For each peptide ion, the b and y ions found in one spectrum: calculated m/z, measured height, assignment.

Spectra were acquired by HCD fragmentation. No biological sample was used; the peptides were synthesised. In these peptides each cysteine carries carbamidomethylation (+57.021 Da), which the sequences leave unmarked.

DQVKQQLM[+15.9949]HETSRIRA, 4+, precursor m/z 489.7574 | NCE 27
244.09 (411) [b2]
278.16 (18) [y7^3]
323.85 (40) [y8^3]
343.16 (59) [b3]
352.21 (35) [y6^2]
364.19 (44) [b6^2]
372.86 (40) [y9^3]
410.55 (28) [y10^3]
416.74 (46) [y7^2]
420.73 (39) [b7^2]
453.24 (54) [y11^3]
485.26 (555) [y8^2]
495.92 (50) [y12^3]
538.62 (508) [y13^3]
558.78 (300) [y9^2]
571.65 (1000) [y14^3]
599.31 (39) [b5]
615.32 (124) [y10^2]
679.35 (87) [y11^2]
727.37 (68) [b6]
743.38 (149) [y12^2]

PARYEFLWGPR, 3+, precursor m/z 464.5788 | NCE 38
136.59 (14) [y2^2]
169.10 (33) [b2]
175.12 (256) [y1]
258.14 (37) [y4^2]
272.17 (109) [y2]
309.16 (234) [b5^2]
325.20 (79) [b3]
329.19 (652) [y3]
382.69 (74) [b6^2]
488.26 (44) [b4]
515.27 (1000) [y4]
612.32 (42) [y9^2]
617.30 (639) [b5]
628.36 (194) [y5]
647.84 (178) [y10^2]
764.37 (440) [b6]
775.42 (61) [y6]
877.46 (116) [b7]

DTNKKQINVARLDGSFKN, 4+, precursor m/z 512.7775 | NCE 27
133.06 (932) [y1]
217.08 (116) [b2]
230.11 (83) [b4^2]
261.16 (61) [y2]
358.19 (74) [b6^2]
408.22 (54) [y3]
414.73 (94) [b7^2]
461.27 (72) [b12^3]
499.61 (123) [b13^3]
504.27 (1000) [y9^2]
530.63 (91) [y14^3]
547.63 (127) [b15^3]
552.28 (88) [y5]
553.80 (154) [y10^2]
573.33 (157) [y15^3]
587.31 (201) [b5]
596.65 (106) [b16^3]
610.82 (239) [y11^2]
611.34 (545) [y16^3]
639.35 (195) [b17^3]
667.36 (109) [y12^2]
731.39 (111) [y13^2]
820.94 (210) [b15^2]
894.47 (264) [b16^2]

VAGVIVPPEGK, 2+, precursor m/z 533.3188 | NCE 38
147.11 (14) [y1]
171.11 (156) [b2]
204.13 (40) [y2]
228.13 (300) [b3]
264.14 (15) [y5^2]
327.20 (65) [b4]
333.18 (17) [y3]
430.23 (146) [y4]
440.29 (18) [b5]
527.28 (1000) [y5]
626.35 (123) [y6]
739.43 (46) [y7]
838.50 (4) [y8]
895.52 (25) [y9]
966.56 (7) [y10]

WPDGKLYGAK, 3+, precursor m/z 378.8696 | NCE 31
147.11 (556) [y1]
218.15 (223) [y2]
219.62 (13) [y4^2]
275.17 (686) [y3]
284.14 (49) [b2]
340.21 (24) [y6^2]
368.72 (335) [y7^2]
426.23 (187) [y8^2]
438.23 (1000) [y4]
456.19 (18) [b4]
474.76 (784) [y9^2]
551.32 (834) [y5]
584.28 (21) [b5]
679.41 (68) [y6]
736.44 (581) [y7]
851.46 (793) [y8]